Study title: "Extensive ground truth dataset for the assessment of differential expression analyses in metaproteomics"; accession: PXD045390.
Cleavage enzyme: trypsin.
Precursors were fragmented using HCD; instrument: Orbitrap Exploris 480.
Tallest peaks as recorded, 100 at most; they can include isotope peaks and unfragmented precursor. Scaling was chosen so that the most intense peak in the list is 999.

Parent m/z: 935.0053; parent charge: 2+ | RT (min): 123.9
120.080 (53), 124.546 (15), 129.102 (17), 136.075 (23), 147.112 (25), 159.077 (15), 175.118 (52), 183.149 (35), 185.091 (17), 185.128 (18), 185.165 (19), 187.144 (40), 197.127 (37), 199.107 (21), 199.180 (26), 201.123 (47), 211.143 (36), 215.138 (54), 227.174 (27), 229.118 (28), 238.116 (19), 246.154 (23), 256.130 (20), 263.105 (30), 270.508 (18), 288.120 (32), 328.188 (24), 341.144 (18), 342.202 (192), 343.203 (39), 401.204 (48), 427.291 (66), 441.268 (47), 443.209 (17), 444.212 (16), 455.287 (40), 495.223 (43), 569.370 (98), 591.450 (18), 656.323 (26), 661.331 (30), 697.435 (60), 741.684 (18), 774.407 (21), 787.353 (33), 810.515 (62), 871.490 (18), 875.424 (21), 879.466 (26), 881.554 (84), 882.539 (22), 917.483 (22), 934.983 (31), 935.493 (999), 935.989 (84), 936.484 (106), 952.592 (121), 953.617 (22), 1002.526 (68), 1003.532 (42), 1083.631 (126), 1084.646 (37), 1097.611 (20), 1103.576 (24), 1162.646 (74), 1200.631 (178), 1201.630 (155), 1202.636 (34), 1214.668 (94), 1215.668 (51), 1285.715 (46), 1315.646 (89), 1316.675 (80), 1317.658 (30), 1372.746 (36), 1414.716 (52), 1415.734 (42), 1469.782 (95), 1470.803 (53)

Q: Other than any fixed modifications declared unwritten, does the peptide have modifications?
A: The answer is no.

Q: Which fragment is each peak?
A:
y1 175.118
y2 246.154
y5 569.370
y6 697.435
y7 810.515
y8 881.554
y9 952.592
y10 1083.631
y11 1214.668
y12 1285.715
y13 1372.746
y14 1469.782
b2 215.138
b2-18 197.127
a2 187.144
internal PSA-18 238.116
internal PSA 256.130
y11+i 1215.668

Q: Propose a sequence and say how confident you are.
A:
  ITANPSAMMAAIQPLIAR | 0.99

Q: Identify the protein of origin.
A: Uncharacterized protein (CUJ84_Chr003293, A0A2K9Z5X1, Rhizobium leguminosarum), residues 159 to 176 (shared; other genes: 2).